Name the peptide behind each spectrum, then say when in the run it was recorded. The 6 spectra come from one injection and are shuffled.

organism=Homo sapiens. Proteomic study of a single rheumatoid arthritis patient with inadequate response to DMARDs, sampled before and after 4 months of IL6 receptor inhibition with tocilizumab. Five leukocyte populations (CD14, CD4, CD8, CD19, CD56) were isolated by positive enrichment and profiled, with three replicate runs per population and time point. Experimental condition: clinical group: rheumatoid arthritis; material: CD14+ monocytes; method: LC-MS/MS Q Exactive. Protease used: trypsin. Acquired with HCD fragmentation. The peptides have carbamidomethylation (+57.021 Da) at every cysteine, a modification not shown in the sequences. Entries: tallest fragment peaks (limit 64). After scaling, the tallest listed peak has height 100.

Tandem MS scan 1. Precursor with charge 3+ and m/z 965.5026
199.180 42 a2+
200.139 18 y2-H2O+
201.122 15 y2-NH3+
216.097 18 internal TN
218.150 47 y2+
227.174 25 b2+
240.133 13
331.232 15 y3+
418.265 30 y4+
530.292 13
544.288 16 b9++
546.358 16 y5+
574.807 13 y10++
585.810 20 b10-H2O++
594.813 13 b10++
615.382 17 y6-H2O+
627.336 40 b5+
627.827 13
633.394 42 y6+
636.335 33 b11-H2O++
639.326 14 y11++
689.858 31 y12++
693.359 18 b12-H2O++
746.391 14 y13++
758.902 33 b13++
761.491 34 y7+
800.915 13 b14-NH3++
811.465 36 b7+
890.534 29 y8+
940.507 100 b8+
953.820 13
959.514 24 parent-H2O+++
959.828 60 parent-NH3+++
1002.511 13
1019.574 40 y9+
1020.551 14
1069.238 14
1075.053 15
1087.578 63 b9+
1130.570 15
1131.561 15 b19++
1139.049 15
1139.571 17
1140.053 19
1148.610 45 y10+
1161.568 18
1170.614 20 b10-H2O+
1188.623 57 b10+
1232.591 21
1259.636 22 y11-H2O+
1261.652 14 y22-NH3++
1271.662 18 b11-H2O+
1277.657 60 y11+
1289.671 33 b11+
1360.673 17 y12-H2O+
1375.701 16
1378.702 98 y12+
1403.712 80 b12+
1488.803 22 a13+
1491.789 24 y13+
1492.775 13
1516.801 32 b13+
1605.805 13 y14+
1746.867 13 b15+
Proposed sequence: LLEDRIAEFTTNLTEEEEKSKSLAK (high)
tR = 69.0 min

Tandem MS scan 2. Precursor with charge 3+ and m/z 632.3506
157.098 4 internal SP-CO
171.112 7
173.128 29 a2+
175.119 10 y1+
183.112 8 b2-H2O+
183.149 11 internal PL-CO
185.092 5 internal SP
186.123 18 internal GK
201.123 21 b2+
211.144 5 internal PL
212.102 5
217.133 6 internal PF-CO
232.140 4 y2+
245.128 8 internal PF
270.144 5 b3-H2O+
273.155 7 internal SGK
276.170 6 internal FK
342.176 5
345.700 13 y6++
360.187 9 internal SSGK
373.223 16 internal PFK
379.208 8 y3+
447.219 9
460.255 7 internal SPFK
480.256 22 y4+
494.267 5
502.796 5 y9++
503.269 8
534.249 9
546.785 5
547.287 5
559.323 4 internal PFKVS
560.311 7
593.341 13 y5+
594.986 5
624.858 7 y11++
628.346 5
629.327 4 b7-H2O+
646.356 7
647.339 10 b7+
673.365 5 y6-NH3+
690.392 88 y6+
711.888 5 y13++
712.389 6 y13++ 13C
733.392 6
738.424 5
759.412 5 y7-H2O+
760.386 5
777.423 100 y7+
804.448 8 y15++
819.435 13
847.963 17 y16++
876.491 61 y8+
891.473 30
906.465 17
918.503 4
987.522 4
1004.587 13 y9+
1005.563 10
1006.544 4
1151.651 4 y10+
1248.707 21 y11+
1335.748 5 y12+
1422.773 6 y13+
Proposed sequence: ISSGKSSPFKVSPLTFGR (high)
tR = 45.9 min

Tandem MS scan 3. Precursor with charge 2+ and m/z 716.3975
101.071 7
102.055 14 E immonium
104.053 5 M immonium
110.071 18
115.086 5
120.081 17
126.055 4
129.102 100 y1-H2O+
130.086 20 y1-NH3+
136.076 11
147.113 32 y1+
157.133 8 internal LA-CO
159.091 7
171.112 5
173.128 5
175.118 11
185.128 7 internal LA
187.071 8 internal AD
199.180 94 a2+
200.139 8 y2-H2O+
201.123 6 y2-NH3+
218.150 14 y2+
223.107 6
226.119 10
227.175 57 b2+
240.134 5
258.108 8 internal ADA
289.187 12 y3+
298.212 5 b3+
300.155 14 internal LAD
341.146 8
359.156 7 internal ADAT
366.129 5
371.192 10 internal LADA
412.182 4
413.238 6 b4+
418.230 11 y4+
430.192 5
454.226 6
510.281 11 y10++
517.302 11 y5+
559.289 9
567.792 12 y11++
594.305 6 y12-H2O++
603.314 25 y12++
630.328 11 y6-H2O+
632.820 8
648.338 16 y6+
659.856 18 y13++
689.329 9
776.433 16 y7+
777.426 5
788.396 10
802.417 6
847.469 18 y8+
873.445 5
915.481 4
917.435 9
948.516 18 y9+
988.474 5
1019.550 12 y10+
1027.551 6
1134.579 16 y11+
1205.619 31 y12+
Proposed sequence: ILADATAKMVEAAK (high)
tR = 42.6 min

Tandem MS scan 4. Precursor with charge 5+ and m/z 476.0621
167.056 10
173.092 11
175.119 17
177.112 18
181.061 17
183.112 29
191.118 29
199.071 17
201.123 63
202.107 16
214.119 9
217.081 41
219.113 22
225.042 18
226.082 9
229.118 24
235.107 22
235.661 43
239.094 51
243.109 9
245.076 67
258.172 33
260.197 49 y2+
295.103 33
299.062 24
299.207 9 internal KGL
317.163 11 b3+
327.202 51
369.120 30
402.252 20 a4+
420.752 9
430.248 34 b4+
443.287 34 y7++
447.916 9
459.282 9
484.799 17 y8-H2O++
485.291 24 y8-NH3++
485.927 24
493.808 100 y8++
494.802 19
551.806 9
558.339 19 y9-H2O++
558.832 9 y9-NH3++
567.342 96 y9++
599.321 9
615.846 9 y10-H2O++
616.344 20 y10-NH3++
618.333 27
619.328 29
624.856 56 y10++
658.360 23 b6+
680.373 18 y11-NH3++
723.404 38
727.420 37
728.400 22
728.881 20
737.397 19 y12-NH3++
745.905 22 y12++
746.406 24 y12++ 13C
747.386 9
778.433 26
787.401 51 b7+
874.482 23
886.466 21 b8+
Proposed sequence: MKGLIDEVNQDFTNRINKLK (fairly high)
tR = 61.2 min

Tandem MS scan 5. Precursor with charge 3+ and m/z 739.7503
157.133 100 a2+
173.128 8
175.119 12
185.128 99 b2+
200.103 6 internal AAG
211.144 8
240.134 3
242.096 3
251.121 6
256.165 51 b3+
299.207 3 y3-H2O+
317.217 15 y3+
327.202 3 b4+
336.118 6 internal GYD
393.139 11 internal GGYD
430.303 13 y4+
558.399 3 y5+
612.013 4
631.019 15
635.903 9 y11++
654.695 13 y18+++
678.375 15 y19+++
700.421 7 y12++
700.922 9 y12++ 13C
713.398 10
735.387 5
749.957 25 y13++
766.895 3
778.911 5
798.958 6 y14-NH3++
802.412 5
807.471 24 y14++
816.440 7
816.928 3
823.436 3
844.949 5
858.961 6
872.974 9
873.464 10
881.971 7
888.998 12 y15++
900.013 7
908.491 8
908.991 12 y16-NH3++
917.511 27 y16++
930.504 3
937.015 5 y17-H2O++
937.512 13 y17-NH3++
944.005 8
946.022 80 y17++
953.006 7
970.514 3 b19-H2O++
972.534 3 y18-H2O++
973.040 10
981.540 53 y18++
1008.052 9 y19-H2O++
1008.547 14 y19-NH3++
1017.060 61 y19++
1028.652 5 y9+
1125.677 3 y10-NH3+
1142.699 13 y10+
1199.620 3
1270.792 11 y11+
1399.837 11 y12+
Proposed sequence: ALAAGGYDVEKNNSRIKLGLK (high)
tR = 35.6 min

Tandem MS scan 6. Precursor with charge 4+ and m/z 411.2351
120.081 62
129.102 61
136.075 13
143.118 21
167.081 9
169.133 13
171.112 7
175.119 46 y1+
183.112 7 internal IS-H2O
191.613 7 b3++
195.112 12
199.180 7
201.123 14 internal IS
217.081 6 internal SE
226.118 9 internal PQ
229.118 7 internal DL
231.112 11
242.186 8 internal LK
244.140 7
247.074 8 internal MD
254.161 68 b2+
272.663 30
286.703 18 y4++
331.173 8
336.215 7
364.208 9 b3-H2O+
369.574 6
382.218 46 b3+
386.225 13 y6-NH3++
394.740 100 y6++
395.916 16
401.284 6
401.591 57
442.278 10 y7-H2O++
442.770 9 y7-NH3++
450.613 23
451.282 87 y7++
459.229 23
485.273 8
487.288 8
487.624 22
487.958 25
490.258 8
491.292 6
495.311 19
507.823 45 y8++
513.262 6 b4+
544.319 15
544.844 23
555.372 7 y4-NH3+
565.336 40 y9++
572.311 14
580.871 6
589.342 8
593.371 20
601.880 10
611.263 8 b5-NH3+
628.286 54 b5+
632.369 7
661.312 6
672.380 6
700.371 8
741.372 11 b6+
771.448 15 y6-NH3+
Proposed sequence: RPQMDLISELKRR (high)
Probable co-eluting peptide: SSRAGLQFPVGRVHRLLR [z=5] - b3+ 331.173, y3+ 401.284, b5+ 459.229, b6+ 572.311, b7+ 700.371
tR = 34.0 min